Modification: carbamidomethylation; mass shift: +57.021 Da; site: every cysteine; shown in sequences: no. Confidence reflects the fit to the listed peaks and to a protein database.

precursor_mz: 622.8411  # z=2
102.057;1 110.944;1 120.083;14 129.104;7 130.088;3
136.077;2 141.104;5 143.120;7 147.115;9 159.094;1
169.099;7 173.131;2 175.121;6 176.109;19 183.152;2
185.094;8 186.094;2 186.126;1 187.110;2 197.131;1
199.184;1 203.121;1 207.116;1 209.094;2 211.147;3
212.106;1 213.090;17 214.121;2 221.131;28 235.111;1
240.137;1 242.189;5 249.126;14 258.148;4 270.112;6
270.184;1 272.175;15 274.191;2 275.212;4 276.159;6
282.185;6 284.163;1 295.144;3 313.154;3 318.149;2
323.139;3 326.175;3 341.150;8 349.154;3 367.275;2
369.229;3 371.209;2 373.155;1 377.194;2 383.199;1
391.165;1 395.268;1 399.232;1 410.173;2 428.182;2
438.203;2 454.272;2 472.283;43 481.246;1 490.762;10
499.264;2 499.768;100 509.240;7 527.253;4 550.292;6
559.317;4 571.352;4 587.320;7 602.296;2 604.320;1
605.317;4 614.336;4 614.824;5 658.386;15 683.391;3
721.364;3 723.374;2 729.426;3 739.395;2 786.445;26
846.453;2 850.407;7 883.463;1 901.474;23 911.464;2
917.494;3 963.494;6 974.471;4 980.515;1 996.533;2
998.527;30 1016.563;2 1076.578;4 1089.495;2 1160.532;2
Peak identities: 147.115 (y1+) | 275.212 (y2+) | 721.364 (y6+) | 850.407 (y7+) | 963.494 (y8+) | 1076.578 (y9+) | 587.320 (y10++) | 169.099 (b2+) | 282.185 (b3+) | 395.268 (b4+) | 129.104 (y1-H2O+) | 130.088 (y1-NH3+) | 141.104 (a2+) | 367.275 (a4+) | 102.057 (E immonium)
Candidate: APLIEMEADKK, probability 0.90
Modifications: none
Calculated mass: 1243.6482 Da
Bond coverage: 7 of 10
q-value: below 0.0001
Residues whose order the peaks leave open: M6-D9
Likely co-fragmented peptide: QTVAYSNLPPR (2+, m/z 623.34): 175.121 (y1+) | 272.175 (y2+) | 369.229 (y3+) | 683.391 (y6+) | 846.453 (y7+) | 917.494 (y8+) | 1016.563 (y9+)

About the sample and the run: Proteolysis was carried out with trypsin. Measured on Q Exactive HF-X (HCD).